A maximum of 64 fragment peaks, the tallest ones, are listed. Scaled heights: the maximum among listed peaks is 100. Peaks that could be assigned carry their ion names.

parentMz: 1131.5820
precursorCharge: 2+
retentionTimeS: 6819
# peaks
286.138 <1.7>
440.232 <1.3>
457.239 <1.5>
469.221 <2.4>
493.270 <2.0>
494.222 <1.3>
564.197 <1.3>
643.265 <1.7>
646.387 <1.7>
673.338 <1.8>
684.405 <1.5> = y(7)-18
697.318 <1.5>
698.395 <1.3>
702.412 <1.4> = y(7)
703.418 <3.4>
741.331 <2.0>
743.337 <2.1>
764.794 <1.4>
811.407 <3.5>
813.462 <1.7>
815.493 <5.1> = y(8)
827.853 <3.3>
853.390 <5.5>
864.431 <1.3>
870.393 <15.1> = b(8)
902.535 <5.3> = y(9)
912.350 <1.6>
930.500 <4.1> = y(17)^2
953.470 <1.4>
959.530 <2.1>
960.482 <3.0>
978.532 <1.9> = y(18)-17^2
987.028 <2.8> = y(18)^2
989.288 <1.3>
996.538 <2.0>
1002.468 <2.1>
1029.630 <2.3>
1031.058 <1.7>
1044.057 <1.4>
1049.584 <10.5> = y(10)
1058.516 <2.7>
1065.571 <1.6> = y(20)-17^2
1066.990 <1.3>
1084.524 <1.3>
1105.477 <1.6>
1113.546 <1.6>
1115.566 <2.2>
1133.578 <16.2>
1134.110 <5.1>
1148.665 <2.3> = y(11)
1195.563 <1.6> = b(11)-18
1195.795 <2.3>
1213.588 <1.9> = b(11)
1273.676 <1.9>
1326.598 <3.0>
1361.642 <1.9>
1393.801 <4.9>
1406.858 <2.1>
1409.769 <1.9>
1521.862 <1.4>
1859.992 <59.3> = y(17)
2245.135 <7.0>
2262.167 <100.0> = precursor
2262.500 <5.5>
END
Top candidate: DSSLPQNQPFVFSLGTGQVIK
Confidence in the match: 0.90
Modifications: none
Molecular formula: C102H160N26O32
Calculated monoisotopic mass: 2261.1692 Da
Matched intensity: 63%
Cleavages seen: 8 of 20
Protein match: Peptidyl-prolyl cis-trans isomerase FKBP2 (FKBP2, P26885)
Neutral mass: 2261.149 Da
Specificity: one end was not made by the enzyme

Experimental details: The sample is from Homo sapiens. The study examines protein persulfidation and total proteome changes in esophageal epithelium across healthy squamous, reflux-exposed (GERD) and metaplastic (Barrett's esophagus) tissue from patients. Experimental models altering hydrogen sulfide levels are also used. The sample: material: esophageal biopsy. The digest was prepared with trypsin. Instrument used: timsTOF Pro 2.